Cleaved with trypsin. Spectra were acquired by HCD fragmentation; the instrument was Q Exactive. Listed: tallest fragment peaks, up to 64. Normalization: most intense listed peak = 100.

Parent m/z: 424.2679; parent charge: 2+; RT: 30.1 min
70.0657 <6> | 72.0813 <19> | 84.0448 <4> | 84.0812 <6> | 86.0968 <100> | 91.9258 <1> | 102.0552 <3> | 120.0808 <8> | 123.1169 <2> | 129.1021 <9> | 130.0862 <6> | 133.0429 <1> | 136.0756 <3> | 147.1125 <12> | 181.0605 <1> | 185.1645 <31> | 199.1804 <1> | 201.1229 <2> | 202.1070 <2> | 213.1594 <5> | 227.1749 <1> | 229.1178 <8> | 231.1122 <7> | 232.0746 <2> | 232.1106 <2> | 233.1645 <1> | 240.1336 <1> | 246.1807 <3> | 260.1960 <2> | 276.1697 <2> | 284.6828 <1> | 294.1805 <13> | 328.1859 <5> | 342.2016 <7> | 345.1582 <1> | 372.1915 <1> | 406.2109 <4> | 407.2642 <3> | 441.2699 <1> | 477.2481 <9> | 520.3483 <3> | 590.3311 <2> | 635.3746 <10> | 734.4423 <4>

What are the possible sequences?
LVDLLFK
Match confidence: very strong

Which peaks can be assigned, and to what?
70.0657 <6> n/a | 72.0813 <19> imm(V) | 84.0448 <4> n/a | 84.0812 <6> imm(K-17) | 86.0968 <100> imm(L/I) | 91.9258 <1> n/a | 102.0552 <3> n/a | 120.0808 <8> imm(F) | 123.1169 <2> n/a | 129.1021 <9> y1-18 | 130.0862 <6> y1-17 | 133.0429 <1> n/a | 136.0756 <3> n/a | 147.1125 <12> y1 | 181.0605 <1> n/a | 185.1645 <31> a2 | 199.1804 <1> int(LL-28) | 201.1229 <2> int(DL-28) | 202.1070 <2> n/a | 213.1594 <5> b2 | 227.1749 <1> int(LL) | 229.1178 <8> int(DL) | 231.1122 <7> n/a | 232.0746 <2> n/a | 232.1106 <2> n/a | 233.1645 <1> n/a | 240.1336 <1> n/a | 246.1807 <3> n/a | 260.1960 <2> n/a | 276.1697 <2> y2-18 | 284.6828 <1> n/a | 294.1805 <13> y2 | 328.1859 <5> b3 | 342.2016 <7> int(DLL) | 345.1582 <1> n/a | 372.1915 <1> n/a | 406.2109 <4> n/a | 407.2642 <3> y3 | 441.2699 <1> b4 | 477.2481 <9> n/a | 520.3483 <3> y4 | 590.3311 <2> n/a | 635.3746 <10> y5 | 734.4423 <4> y6